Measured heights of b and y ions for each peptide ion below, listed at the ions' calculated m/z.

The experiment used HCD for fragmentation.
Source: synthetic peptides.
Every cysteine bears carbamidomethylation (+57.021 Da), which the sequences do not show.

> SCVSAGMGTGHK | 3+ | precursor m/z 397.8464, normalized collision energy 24
147.113	167	y1
248.070	636	b2
250.135	125	y5++
284.172	31	y2
315.655	114	y6++
344.166	183	y7++
347.138	96	b3
379.684	261	y8++
423.200	826	y9++
434.170	29	b4
442.241	150	y4
472.735	821	y10++
499.262	999	y5
552.750	119	y11++
562.229	180	b6
630.303	181	y6
687.324	454	y7
758.361	392	y8
845.393	431	y9

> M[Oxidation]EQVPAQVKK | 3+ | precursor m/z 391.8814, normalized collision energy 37
147.113	421	y1
187.642	13	y3++
251.671	9	y4++
275.208	658	y2
277.085	345	b2
287.190	9	y5++
335.716	504	y6++
374.276	341	y3
405.144	999	b3
502.335	248	y4
504.212	376	b4
573.372	536	y5
670.425	552	y6
769.493	33	y7

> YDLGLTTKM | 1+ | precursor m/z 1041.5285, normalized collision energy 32
278.153	817	y2
279.098	392	b2
379.201	448	y3
392.182	251	b3
449.203	999	b4
480.249	985	y4
562.287	394	b5
593.333	141	y5
650.354	388	y6
663.335	237	b6
763.438	747	y7
764.383	186	b7
892.477	131	b8

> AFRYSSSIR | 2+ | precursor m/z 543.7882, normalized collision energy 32
175.119	999	y1
219.113	167	b2
288.203	147	y2
375.214	176	b3
400.190	41	b7++
434.735	84	y7++
462.267	91	y4
508.270	58	y8++
538.277	32	b4
549.299	320	y5
625.309	62	b5
712.362	677	y6
799.373	390	b7
912.457	250	b8

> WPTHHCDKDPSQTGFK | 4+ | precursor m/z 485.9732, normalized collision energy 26
147.113	167	y1
226.629	13	y4++
294.181	68	y2
351.203	128	y3
382.701	192	y7++
440.214	20	y8++
452.250	318	y4
454.528	96	b11+++
473.882	80	y12+++
519.569	102	y13+++
522.246	22	b4
553.251	148	y14+++
561.775	28	y10++
580.309	122	y5
585.602	999	y15+++
589.246	46	b9++
598.927	152	b15+++
641.790	84	y11++
667.341	67	y6
681.288	20	b11++
710.320	134	y12++
764.394	263	y7
778.849	30	y13++
879.421	60	y8

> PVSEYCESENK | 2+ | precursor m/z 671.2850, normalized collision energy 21
147.113	40	y1
197.128	695	b2
261.156	154	y2
284.160	151	b3
390.198	25	y3
413.203	152	b4
477.230	85	y4
573.224	37	y9++
576.266	99	b5
606.273	50	y5
622.759	22	y10++
736.297	40	b6
766.304	120	y6
865.340	56	b7
929.367	180	y7
952.372	20	b8
1058.410	91	y8
1081.414	80	b9
1145.442	999	y9
1195.457	21	b10
1244.510	92	y10

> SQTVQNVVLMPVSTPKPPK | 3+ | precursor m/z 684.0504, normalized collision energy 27
147.113	87	y1
216.098	524	b2
244.166	41	y2
317.146	177	b3
341.218	201	y3
416.214	44	b4
475.787	474	y9++
541.307	147	y10++
544.273	40	b5
566.366	97	y5
597.849	68	y11++
647.384	146	y12++
658.315	41	b6
696.918	71	y13++
753.939	102	y14++
754.446	344	y7
757.384	71	b7
817.969	248	y15++
856.452	140	b8
867.503	197	y16++
918.027	422	y17++
950.567	999	y9
969.536	122	b9
1081.607	254	y10
1100.577	91	b10
1194.692	222	y11
1293.760	141	y12
1392.828	33	y13

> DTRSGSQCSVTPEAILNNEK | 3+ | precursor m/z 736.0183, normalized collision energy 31
147.113	70	y1
217.082	37	b2
276.155	31	y2
366.667	142	b7++
373.183	70	b3
390.198	90	y3
446.683	86	b8++
460.215	28	b4
490.199	78	b9++
504.241	322	y4
514.275	698	y9++
517.237	56	b5
539.733	28	b10++
564.798	181	y10++
590.257	398	b11++
604.269	98	b6
617.325	430	y5
638.783	22	b12++
730.409	242	y6
732.327	273	b7
738.823	32	b14++
801.446	330	y7
892.358	152	b8
930.489	202	y8
979.390	301	b9
995.487	16	y18++
1027.542	999	y9
1078.458	292	b10
1128.589	308	y10
1179.506	322	b11
1227.658	35	y11
1314.690	24	y12
1476.638	13	b14

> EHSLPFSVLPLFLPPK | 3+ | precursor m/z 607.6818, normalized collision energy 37
147.113	172	y1
244.166	221	y2
341.218	999	y3
354.141	88	b3
467.225	227	b4
798.378	80	b7
811.508	394	y7
897.446	132	b8

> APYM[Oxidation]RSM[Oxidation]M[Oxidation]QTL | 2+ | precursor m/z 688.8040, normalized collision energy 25
132.102	21	y1
169.097	120	b2
233.150	145	y2
332.160	72	b3
361.208	64	y3
479.196	46	b4
508.244	64	y4
508.704	50	b8++
572.733	628	b9++
604.759	118	y9++
623.257	999	b10++
635.297	95	b5
653.285	590	y10++
655.279	28	y5
722.329	44	b6
742.311	30	y6
869.364	101	b7
898.412	65	y7
1016.400	80	b8
1045.448	62	y8
1144.458	115	b9
1208.511	113	y9
1245.506	7	b10

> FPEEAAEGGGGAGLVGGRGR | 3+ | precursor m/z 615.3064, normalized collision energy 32
175.119	12	y1
232.140	12	y2
245.128	172	b2
301.180	11	y6++
374.171	105	b3
386.233	12	y8++
450.262	15	y10++
478.773	42	y11++
502.284	33	y5
503.214	102	b4
507.284	109	y12++
535.794	725	y13++
574.251	54	b5
600.316	568	y14++
635.834	820	y15++
645.288	27	b6
671.353	848	y16++
735.874	854	y17++
774.330	13	b7
800.395	999	y18++
848.922	253	y19++
1130.475	15	b13